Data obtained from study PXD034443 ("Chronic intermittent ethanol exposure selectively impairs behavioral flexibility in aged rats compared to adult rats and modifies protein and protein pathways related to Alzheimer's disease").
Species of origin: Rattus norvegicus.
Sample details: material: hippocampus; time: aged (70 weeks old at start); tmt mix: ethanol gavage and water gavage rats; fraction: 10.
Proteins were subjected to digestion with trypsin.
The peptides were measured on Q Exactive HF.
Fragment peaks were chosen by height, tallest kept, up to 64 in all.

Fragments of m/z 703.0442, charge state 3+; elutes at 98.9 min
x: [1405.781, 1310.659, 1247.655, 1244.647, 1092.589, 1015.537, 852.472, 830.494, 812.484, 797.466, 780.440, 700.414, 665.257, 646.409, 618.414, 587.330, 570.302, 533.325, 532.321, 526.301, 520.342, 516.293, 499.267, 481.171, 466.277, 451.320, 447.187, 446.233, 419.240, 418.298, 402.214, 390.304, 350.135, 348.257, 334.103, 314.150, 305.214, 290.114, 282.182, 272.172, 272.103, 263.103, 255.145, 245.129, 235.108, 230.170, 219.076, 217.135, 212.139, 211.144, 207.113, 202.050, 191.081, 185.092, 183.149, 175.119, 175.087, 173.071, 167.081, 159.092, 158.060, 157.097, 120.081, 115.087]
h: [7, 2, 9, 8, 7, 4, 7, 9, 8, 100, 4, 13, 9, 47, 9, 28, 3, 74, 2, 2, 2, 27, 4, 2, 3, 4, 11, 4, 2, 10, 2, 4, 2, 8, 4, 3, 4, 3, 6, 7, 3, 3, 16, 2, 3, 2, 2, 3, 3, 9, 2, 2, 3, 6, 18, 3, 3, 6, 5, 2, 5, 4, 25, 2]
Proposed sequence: (tmtpro)-IDIPSFDW(diox)PIAPFPR, probable
Mods: a TMTpro tag on the N-terminus and dioxidation on W8; Molecular formula: C95[13C]7H148N20[15N]2O26; Calculated mass: 2106.1111 Da; Precursor mass error: -0.1 ppm; Share of listed intensity explained: 85%; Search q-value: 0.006; Organism: Rattus norvegicus
Annotated peaks:
175.119  y1
272.172  y2
419.240  y3
516.293  y4
587.330  y5
700.414  y6
797.466  y7
1015.537  y8
418.298  b1
533.325  b2
646.409  b3
830.494  b5
1092.589  b7
1310.659  b8
255.145  y2-17
402.214  y3-17
499.267  y4-17
570.302  y5-17
780.440  y7-17
812.484  b5-18
390.304  a1
618.414  a3
157.097  int(PS-28)
167.081  int(PS-18)
183.149  int(IP-28)
185.092  int(PS)
207.113  int(SF-28)
211.144  int(IP)
217.135  int(PF-28)
235.108  int(SF)
245.129  int(PF)
263.103  int(FD)
282.182  int(PIA)
334.103  int(DW(diox))
350.135  int(SFD)
447.187  int(PSFD)
481.171  int(FDW(diox))
526.301  int(PIAPF)
665.257  int(PSFDW(diox))
120.081  immonium F
159.092  immonium W
305.214  whole tag